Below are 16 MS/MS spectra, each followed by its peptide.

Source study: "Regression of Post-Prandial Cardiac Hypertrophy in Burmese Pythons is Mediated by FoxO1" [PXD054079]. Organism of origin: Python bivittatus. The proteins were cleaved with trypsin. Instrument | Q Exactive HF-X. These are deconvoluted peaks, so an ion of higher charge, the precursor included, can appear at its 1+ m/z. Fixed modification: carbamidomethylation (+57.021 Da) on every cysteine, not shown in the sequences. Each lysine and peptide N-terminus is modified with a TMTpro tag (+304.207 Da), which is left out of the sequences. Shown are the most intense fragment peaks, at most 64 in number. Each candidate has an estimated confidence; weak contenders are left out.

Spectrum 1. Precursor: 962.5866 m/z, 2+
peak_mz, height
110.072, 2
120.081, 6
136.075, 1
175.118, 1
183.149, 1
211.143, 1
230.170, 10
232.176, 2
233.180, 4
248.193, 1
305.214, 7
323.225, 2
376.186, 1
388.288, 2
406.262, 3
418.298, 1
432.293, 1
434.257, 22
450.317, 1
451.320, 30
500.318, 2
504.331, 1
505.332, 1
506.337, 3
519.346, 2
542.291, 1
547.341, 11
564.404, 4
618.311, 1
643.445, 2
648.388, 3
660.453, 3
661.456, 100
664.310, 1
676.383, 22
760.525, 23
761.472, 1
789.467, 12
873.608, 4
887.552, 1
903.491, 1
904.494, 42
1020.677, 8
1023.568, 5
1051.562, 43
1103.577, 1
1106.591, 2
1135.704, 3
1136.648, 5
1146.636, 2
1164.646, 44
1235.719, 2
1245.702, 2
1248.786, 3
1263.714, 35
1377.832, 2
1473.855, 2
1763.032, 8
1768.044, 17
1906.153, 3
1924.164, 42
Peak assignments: 120.08 is F immonium, 183.15 is int(PL-CO), 211.14 is int(PL), 305.21 is cleaved tag, 376.19 is int(LDF), 406.26 is a1, 434.26 is b1, 451.32 is y1, 519.35 is a2, 547.34 is b2, 564.40 is y2, 643.45 is y3-H2O, 648.39 is a3, 661.46 is y3, 676.38 is b3, 760.53 is y4, 761.47 is a4, 789.47 is b4, 873.61 is y5, 904.49 is b5, 1020.68 is y6, 1023.57 is a6, 1051.56 is b6, 1135.70 is y7, 1136.65 is a7, 1146.64 is b7-H2O, 1164.65 is b7, 1235.72 is a8, 1245.70 is b8-H2O, 1248.79 is y8, 1263.71 is b8, 1377.83 is y9, 1473.86 is b10, 1924.16 is precursor
Peptide matches:
1) EIELDFIVPLK - high
Protein's organism: Python bivittatus

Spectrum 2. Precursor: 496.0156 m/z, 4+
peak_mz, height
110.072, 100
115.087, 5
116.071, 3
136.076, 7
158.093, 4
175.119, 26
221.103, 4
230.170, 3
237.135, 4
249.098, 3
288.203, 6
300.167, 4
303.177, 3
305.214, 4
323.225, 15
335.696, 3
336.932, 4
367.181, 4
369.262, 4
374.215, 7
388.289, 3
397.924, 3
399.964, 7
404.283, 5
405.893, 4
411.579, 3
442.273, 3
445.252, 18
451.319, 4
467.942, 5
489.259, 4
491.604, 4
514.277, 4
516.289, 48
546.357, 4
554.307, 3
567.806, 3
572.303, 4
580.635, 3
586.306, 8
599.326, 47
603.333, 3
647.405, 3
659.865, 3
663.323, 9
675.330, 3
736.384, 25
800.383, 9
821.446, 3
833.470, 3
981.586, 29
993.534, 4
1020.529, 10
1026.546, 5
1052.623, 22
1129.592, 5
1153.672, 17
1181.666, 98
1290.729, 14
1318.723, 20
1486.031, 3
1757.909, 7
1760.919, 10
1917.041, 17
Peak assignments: 110.07 is H immonium, 158.09 is y1-NH3, 175.12 is y1, 303.18 is y2, 305.21 is cleaved tag, 369.26 is b1(2+), 374.22 is y3, 445.25 is y4, 489.26 is b7(3+), 516.29 is y5, 599.33 is y6-CH4SO, 659.87 is b6(2+), 663.32 is y6, 736.38 is y7-CH4SO, 800.38 is y7, 981.59 is b3, 1052.62 is b4, 1153.67 is a5, 1181.67 is b5, 1290.73 is a6, 1318.72 is b6
Peptide matches:
1) KEDAEHM[+15.9949]AAAQR - high
Protein's organism: Python bivittatus

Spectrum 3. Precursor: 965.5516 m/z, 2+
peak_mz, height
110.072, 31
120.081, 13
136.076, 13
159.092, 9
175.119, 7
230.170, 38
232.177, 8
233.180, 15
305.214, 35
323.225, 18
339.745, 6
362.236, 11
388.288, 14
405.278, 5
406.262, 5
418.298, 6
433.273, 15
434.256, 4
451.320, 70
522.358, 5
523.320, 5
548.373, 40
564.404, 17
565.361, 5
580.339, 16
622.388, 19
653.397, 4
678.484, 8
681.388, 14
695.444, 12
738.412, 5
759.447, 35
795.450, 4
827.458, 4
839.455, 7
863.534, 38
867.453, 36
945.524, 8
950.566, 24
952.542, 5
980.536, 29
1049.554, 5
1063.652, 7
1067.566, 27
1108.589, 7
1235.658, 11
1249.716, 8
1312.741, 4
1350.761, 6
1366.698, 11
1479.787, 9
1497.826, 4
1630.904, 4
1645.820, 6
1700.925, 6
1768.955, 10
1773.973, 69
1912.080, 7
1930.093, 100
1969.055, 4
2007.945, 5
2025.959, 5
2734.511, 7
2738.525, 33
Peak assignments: 120.08 is F immonium, 305.21 is cleaved tag, 362.24 is b1, 405.28 is a2, 433.27 is b2, 451.32 is y1, 523.32 is y7-H2O(2+), 564.40 is y2, 580.34 is b3, 653.40 is a4, 681.39 is b4, 695.44 is y3, 738.41 is b5, 839.46 is a6, 863.53 is y5, 867.45 is b6, 950.57 is y6, 952.54 is a7, 980.54 is b7, 1049.55 is b8-H2O, 1063.65 is y7, 1067.57 is b8, 1235.66 is b10, 1249.72 is y9, 1350.76 is y10, 1366.70 is b11, 1479.79 is b12, 1497.83 is y11, 1930.09 is precursor
Peptide matches:
1) GAFTGEISPAMIK - high
Protein's organism: Python bivittatus

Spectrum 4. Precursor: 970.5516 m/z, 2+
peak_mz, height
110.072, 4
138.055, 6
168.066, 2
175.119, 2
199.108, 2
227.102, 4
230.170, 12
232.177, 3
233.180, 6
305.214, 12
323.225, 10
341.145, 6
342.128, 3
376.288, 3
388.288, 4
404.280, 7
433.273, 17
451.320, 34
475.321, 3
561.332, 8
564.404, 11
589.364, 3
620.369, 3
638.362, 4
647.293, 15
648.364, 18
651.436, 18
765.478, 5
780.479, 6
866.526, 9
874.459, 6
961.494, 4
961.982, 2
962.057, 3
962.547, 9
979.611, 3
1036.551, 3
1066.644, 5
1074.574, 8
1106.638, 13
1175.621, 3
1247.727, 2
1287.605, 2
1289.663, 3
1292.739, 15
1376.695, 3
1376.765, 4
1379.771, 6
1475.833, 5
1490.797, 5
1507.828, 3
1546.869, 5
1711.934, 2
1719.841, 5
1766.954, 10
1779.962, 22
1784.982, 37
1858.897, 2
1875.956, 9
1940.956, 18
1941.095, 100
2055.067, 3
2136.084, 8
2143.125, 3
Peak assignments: 305.21 is cleaved tag, 433.27 is b1, 451.32 is y1, 561.33 is b2, 564.40 is y2, 620.37 is a3, 638.36 is y9-NH3(2+), 648.36 is b3, 651.44 is y3, 765.48 is y4, 866.53 is y5, 874.46 is b5, 961.49 is b6, 979.61 is y6, 1066.64 is y7, 1074.57 is b7, 1175.62 is b8, 1289.66 is b9, 1292.74 is y9, 1376.70 is b10, 1379.77 is y10, 1490.80 is y11-NH3, 1507.83 is y11
Peptide matches:
1) QQSPESLTNSLK - high
Protein's organism: Python bivittatus

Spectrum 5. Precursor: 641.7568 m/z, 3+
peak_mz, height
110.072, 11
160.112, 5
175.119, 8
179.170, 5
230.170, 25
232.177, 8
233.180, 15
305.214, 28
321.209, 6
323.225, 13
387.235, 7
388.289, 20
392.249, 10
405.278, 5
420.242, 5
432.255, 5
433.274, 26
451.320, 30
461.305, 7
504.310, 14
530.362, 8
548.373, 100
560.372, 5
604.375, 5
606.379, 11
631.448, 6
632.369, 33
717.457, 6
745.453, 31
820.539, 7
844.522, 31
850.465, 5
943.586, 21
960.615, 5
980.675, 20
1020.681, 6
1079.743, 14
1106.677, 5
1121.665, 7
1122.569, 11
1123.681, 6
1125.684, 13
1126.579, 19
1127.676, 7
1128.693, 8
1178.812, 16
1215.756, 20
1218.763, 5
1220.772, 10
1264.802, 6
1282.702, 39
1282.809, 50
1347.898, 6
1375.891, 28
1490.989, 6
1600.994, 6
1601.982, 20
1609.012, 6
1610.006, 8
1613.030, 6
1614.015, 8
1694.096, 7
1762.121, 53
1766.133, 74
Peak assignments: 305.21 is cleaved tag, 405.28 is a1, 433.27 is b1, 451.32 is y1, 504.31 is b2, 530.36 is y2-H2O, 548.37 is y2, 604.38 is a3, 631.45 is int(VVK), 632.37 is b3, 717.46 is a4, 745.45 is b4, 844.52 is b5, 943.59 is b6, 980.68 is y3, 1079.74 is y4, 1178.81 is y5, 1347.90 is a7, 1375.89 is b7, 1490.99 is y8
Peptide matches:
1) QAQIVVKPK - high
Protein's organism: Python bivittatus

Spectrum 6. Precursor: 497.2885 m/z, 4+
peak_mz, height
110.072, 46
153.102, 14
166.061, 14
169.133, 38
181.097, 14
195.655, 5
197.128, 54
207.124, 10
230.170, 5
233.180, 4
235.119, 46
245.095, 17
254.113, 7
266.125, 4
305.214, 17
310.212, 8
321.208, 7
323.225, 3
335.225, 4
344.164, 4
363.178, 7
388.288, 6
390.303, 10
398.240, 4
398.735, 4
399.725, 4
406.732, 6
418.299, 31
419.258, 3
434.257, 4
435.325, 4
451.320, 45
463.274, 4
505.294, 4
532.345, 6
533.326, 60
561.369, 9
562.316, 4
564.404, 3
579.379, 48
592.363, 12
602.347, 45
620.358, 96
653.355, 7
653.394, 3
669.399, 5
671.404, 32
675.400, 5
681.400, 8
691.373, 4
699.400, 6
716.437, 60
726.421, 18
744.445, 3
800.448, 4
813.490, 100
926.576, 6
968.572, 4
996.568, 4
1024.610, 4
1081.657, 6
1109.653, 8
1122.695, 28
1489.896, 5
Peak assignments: 110.07 is H immonium, 169.13 is int(PV-CO), 197.13 is int(PV), 207.12 is int(PH-CO), 235.12 is int(PH), 245.10 is int(PM[+15.9949]), 266.13 is int(HQ), 305.21 is cleaved tag, 310.21 is int(PVI), 344.16 is int(M[+15.9949]PV), 363.18 is int(PHQ), 390.30 is a1, 398.74 is y4-NH3(2+), 418.30 is b1, 451.32 is y1, 533.33 is b2, 561.37 is y2-H2O, 579.38 is y2, 592.36 is a3, 602.35 is b3-H2O, 620.36 is b3, 699.40 is b4-H2O, 716.44 is y3, 800.45 is b5-CH4SO, 813.49 is y4, 926.58 is y5, 996.57 is b7-CH4SO, 1109.65 is b8-CH4SO, 1122.70 is y7
Peptide matches:
1) IDSPM[+15.9949]PVIPHQK - high
Protein's organism: Python bivittatus

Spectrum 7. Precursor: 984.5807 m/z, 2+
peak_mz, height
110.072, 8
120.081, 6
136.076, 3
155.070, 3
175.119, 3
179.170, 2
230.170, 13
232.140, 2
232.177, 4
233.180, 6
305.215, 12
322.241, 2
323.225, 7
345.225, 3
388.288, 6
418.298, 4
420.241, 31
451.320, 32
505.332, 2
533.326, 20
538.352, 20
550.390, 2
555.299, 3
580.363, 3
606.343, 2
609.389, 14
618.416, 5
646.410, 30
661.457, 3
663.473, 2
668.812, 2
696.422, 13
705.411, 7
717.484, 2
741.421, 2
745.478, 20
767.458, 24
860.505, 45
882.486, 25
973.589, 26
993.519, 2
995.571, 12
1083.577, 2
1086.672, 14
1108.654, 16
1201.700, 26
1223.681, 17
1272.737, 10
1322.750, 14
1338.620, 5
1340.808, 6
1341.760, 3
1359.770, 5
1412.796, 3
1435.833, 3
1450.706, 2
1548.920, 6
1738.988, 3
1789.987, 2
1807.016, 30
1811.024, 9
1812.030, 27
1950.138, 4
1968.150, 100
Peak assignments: 305.22 is cleaved tag, 420.24 is b1, 451.32 is y1, 505.33 is a2, 533.33 is b2, 538.35 is y2, 609.39 is y3, 618.42 is a3, 646.41 is b3, 696.42 is y4, 717.48 is a4, 745.48 is b4, 767.46 is y5, 860.51 is b5, 882.49 is y6, 973.59 is b6, 995.57 is y7, 1086.67 is b7, 1108.65 is y8, 1201.70 is b8, 1223.68 is y9, 1272.74 is b9, 1322.75 is y10, 1341.76 is b10-H2O, 1359.77 is b10, 1412.80 is b11-H2O, 1435.83 is y11, 1548.92 is y12, 1968.15 is precursor
Peptide matches:
1) DLLVDLIDASASK - high
Protein's organism: Python bivittatus

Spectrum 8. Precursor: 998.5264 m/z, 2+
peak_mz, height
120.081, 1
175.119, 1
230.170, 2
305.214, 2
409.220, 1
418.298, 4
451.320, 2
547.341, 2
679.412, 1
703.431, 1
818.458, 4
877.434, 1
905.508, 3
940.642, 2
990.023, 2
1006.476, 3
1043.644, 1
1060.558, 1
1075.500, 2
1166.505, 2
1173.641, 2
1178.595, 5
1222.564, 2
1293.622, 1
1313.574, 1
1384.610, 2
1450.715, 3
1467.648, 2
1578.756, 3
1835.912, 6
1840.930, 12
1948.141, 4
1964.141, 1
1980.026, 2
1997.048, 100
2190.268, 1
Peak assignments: 120.08 is F immonium, 175.12 is y1, 305.21 is cleaved tag, 409.22 is y3, 418.30 is b1, 547.34 is b2, 703.43 is b4, 818.46 is b5, 990.02 is precursor-NH3(2+), 1060.56 is b7, 1173.64 is b8, 1178.60 is y9, 1293.62 is y10, 1578.76 is y13
Peptide matches:
1) LEGVDQNIWVEFSR - high
Protein's organism: Python bivittatus

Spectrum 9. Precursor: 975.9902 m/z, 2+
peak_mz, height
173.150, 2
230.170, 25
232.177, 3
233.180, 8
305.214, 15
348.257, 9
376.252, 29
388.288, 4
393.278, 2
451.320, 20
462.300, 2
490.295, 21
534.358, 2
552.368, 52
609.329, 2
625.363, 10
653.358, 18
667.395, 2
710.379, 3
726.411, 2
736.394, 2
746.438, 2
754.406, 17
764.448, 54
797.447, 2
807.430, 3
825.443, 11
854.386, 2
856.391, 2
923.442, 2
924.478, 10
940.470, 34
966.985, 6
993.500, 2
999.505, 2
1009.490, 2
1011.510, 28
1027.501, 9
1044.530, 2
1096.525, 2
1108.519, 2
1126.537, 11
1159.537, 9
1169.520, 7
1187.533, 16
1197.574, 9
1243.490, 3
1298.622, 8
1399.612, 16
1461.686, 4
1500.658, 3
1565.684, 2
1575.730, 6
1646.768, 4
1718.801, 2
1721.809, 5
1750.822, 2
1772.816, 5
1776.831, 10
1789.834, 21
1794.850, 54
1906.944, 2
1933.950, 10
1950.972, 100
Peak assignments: 305.21 is cleaved tag, 348.26 is a1, 376.25 is b1, 451.32 is y1, 462.30 is a2, 490.30 is b2, 534.36 is y2-H2O, 552.37 is y2, 625.36 is a3, 653.36 is b3, 667.40 is y3, 726.41 is a4, 736.39 is b4-H2O, 746.44 is y4-H2O, 754.41 is b4, 764.45 is y4, 797.45 is a5, 807.43 is b5-H2O, 825.44 is b5, 923.44 is b6-NH3, 924.48 is y5, 940.47 is b6, 966.99 is precursor-H2O(2+), 993.50 is y6-H2O, 999.51 is a7, 1009.49 is b7-H2O, 1011.51 is y6, 1027.50 is b7, 1108.52 is y7-H2O, 1126.54 is y7, 1159.54 is a8, 1169.52 is b8-H2O, 1187.53 is b8, 1197.57 is y8, 1298.62 is y9, 1399.61 is b10, 1461.69 is y10, 1500.66 is b11, 1575.73 is y11, 1950.97 is precursor
Peptide matches:
1) ANYTADSCPDTK - high
Protein's organism: Python bivittatus

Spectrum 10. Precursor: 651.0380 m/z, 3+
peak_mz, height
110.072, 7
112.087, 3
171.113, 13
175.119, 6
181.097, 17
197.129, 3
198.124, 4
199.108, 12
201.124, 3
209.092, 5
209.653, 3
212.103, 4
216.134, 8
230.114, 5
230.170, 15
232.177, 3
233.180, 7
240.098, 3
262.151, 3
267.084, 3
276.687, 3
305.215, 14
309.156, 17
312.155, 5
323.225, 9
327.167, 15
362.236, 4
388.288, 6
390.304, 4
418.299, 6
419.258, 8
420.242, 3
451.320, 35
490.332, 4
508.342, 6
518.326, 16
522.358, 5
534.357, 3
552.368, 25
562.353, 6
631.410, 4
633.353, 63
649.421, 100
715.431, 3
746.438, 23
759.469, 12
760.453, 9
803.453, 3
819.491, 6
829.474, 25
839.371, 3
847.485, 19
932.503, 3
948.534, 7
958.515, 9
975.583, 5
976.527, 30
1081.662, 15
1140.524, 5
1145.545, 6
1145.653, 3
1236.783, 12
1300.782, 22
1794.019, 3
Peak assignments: 171.11 is int(PT-CO), 181.10 is int(PT-H2O), 199.11 is int(PT), 212.10 is int(TQ-H2O), 230.11 is int(TQ), 276.69 is y2(2+), 305.22 is cleaved tag, 309.16 is int(PTQ-H2O), 327.17 is int(PTQ), 362.24 is b1, 419.26 is b2, 451.32 is y1, 490.33 is a3, 518.33 is b3, 534.36 is y2-H2O, 552.37 is y2, 631.41 is y3-H2O, 633.35 is b4, 649.42 is y3, 746.44 is b5, 759.47 is y4-H2O, 760.45 is y4-NH3, 819.49 is a6, 829.47 is b6-H2O, 847.49 is b6, 948.53 is a7, 958.52 is b7-H2O, 975.58 is y6, 976.53 is b7
Peptide matches:
1) GGVDLTEPTQPTK - high
Protein's organism: Python bivittatus

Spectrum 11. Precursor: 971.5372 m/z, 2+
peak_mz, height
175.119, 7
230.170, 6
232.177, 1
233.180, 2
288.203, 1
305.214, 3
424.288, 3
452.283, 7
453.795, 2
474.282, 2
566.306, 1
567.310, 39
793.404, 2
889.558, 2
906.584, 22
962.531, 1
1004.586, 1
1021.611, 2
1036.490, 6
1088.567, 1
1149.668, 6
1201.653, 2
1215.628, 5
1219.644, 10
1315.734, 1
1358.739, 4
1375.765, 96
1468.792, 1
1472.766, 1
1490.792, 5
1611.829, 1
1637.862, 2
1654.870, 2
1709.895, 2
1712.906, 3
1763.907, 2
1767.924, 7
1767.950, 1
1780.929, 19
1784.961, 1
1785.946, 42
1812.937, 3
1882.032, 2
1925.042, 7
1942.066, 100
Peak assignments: 175.12 is y1, 288.20 is y2, 305.21 is cleaved tag, 424.29 is a1, 452.28 is b1, 474.28 is y3, 567.31 is b2, 793.40 is b4, 889.56 is y4-NH3, 906.58 is y4, 962.53 is precursor-H2O(2+), 1004.59 is y5-NH3, 1021.61 is y5, 1036.49 is b6, 1088.57 is int(PEQDKW), 1149.67 is y6, 1358.74 is y8-NH3, 1375.77 is y8, 1468.79 is b7, 1490.79 is y9, 1654.87 is b8, 1767.95 is b9, 1942.07 is precursor
Peptide matches:
1) FDPEQDKWIR - high
Protein's organism: Python bivittatus

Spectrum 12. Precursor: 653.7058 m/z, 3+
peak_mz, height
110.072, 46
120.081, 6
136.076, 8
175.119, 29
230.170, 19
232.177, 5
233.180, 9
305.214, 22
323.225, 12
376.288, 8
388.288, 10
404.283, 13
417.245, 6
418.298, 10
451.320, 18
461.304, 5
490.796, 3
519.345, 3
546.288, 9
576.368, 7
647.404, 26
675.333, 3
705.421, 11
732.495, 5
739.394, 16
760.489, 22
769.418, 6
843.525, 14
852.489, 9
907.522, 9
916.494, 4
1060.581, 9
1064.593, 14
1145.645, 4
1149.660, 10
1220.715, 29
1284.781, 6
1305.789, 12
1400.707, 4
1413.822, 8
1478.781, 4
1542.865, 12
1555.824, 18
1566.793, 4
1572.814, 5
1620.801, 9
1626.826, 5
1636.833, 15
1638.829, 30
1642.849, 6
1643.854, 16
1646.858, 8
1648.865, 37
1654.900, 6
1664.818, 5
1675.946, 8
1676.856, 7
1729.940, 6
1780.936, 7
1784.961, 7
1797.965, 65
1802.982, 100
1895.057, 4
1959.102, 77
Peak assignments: 136.08 is Y immonium, 175.12 is y1, 305.21 is cleaved tag, 376.29 is a1, 404.28 is b1, 417.25 is y3, 461.30 is b2, 546.29 is y4, 675.33 is y5, 739.39 is b4, 769.42 is y10-H2O(2+), 1220.72 is y7, 1284.78 is b6, 1413.82 is b7, 1542.87 is b8, 1555.82 is y10, 1959.10 is precursor
Peptide matches:
1) VGYDLKEEIER - high
Protein's organism: Python bivittatus

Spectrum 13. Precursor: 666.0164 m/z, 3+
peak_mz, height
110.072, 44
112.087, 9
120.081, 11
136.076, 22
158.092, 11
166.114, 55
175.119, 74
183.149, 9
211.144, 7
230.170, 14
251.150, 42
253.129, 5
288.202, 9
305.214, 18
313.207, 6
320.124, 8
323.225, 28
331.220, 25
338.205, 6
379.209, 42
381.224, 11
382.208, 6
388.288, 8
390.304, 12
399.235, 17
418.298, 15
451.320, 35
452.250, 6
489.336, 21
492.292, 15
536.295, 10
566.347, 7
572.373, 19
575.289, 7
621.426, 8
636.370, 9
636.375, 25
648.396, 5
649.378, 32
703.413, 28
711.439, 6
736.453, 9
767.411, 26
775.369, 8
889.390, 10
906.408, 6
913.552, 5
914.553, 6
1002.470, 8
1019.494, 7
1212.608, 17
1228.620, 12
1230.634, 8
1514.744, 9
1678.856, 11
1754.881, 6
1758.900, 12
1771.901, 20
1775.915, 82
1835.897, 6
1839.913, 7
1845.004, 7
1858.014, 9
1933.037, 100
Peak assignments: 112.09 is R-NH3 immonium, 158.09 is y1-NH3, 166.11 is y2(2+), 175.12 is y1, 305.21 is cleaved tag, 313.21 is y2-H2O, 331.22 is y2, 390.30 is a1, 418.30 is b1, 489.34 is b2, 572.37 is b3-CH4SO, 575.29 is y4, 636.37 is b3, 703.41 is b4-CH4SO, 767.41 is b4, 775.37 is y6, 889.39 is y7-NH3, 906.41 is y7, 913.55 is b6-CH4SO, 914.55 is b6-CH4SO iso1, 1002.47 is y8-NH3, 1019.49 is y8, 1212.61 is y10-NH3, 1514.74 is y13-CH4SO
Peptide matches:
1) IAM[+15.9949]MPLLMAEEDRR - fairly high
Protein's organism: Python bivittatus

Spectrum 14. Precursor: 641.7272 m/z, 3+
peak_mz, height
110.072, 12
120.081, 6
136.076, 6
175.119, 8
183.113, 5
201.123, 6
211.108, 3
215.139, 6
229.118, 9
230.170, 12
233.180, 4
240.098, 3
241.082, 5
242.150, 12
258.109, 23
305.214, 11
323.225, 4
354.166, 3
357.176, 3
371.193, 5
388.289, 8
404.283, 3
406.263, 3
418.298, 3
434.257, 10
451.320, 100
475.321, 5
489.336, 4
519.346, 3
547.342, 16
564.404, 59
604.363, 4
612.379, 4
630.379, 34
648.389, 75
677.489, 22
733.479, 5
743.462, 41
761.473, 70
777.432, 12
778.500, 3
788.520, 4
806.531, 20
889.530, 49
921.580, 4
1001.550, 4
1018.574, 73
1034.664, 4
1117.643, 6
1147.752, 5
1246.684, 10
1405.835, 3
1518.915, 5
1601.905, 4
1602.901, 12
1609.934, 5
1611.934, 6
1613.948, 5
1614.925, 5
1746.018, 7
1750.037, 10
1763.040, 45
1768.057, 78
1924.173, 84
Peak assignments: 201.12 is int(EV-CO), 211.11 is int(EV-H2O), 215.14 is int(LT), 229.12 is int(EV), 240.10 is int(QE-H2O), 242.15 is int(LQ), 258.11 is int(QE), 305.21 is cleaved tag, 357.18 is int(QEV), 371.19 is int(LQE), 406.26 is a1, 434.26 is b1, 451.32 is y1, 519.35 is a2, 547.34 is b2, 564.40 is y2, 630.38 is b3-H2O, 648.39 is b3, 677.49 is y3, 733.48 is a4, 743.46 is b4-H2O, 761.47 is b4, 788.52 is y4-H2O, 806.53 is y4, 889.53 is b5, 1001.55 is b6-NH3, 1018.57 is b6, 1117.64 is b7, 1246.68 is b8
Peptide matches:
1) ELTLQEVELLK - high
Protein's organism: Python bivittatus

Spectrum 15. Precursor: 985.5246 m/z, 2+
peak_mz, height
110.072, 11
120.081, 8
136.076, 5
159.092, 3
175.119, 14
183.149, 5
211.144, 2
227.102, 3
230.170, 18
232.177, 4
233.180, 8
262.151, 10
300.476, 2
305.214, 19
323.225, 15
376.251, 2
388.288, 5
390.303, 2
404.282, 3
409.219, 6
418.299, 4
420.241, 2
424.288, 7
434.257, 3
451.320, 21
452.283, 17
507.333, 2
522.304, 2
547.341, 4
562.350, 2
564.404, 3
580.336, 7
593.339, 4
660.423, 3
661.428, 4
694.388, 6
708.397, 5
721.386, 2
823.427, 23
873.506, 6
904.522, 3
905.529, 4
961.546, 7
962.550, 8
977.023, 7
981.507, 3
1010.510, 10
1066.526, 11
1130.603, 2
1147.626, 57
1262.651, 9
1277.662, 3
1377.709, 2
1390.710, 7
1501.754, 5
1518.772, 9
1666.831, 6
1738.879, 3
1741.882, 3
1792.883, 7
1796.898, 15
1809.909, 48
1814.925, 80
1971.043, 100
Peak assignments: 120.08 is F immonium, 159.09 is W immonium, 175.12 is y1, 305.21 is cleaved tag, 409.22 is y3, 424.29 is a1, 452.28 is b1, 522.30 is y4, 580.34 is b2, 593.34 is y5, 694.39 is y6, 708.40 is b3, 823.43 is b4, 904.52 is y8, 961.55 is y9, 962.55 is y9 iso1, 1066.53 is b6, 1130.60 is y10-NH3, 1147.63 is y10, 1262.65 is y11, 1377.71 is b9, 1390.71 is y12, 1501.75 is y13-NH3, 1518.77 is y13
Peptide matches:
1) FQQDWGPITAISFR - high
Protein's organism: Python bivittatus

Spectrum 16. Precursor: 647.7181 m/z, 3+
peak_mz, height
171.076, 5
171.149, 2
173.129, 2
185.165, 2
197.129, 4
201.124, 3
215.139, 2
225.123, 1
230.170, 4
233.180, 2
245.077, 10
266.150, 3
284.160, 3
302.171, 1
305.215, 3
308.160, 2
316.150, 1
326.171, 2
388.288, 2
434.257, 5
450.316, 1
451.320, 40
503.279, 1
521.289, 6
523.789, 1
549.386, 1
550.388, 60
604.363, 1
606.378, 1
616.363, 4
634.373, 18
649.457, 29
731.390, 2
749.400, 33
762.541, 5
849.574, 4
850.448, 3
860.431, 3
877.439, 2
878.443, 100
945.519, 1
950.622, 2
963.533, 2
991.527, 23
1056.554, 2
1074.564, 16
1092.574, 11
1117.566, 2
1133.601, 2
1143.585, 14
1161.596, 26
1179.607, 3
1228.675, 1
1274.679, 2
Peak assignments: 173.13 is int(SL-CO), 197.13 is int(LT-H2O), 201.12 is int(SL), 215.14 is int(LT), 245.08 is int(DE), 284.16 is int(LTS-H2O), 302.17 is int(LTS), 305.22 is cleaved tag, 316.15 is int(SLD), 434.26 is b1, 451.32 is y1, 503.28 is b2-H2O, 521.29 is b2, 550.39 is y2, 606.38 is a3, 616.36 is b3-H2O, 634.37 is b3, 649.46 is y3, 731.39 is b4-H2O, 749.40 is b4, 762.54 is y4, 849.57 is y5, 850.45 is a5, 860.43 is b5-H2O, 878.44 is b5, 950.62 is y6, 963.53 is a6, 991.53 is b6, 1074.56 is b7-H2O, 1092.57 is b7, 1161.60 is b8-H2O, 1179.61 is b8, 1274.68 is b9-H2O
Peptide matches:
1) ESLDELTSLVVK - high
Protein's organism: Python bivittatus